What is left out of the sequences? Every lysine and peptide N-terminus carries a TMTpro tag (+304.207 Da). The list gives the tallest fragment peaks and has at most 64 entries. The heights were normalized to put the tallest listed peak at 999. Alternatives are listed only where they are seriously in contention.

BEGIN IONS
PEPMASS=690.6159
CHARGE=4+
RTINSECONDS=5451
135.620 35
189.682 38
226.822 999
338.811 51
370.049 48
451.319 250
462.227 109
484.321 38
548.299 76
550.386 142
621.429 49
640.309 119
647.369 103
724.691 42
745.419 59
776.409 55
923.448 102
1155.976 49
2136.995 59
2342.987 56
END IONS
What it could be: {"AGDVEM(+15.99)LQDMILSATNEAVK": 0.90}
Monoisotopic mass: 2758.4378 Da
Error: -1.2 ppm
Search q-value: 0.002
Source protein: Nucleoid-associated protein Bd3732 (Bd3732, Q6MH31)
Protein's organism: Bdellovibrio bacteriovorus
Measured neutral mass: 2758.434 Da
Residues whose order the peaks leave open: A1-D3, L7-E17
Fragment ions:
y1 +K	451.319
y2 +V	550.386
y3 +A	621.429
b3 +AGD	548.299
b4 +V	647.369
b5 +E	776.409
b6 +M(+15.99)	923.448

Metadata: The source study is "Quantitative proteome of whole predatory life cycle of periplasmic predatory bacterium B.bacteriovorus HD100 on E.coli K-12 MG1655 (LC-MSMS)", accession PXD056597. The sample was obtained from Bdellovibrio bacteriovorus HD100. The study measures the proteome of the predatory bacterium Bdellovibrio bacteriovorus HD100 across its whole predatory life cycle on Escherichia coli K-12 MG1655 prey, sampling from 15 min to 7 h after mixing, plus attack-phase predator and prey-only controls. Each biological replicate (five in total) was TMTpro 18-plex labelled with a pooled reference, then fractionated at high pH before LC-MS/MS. Digestion was done with trypsin. Run on Orbitrap Fusion Lumos.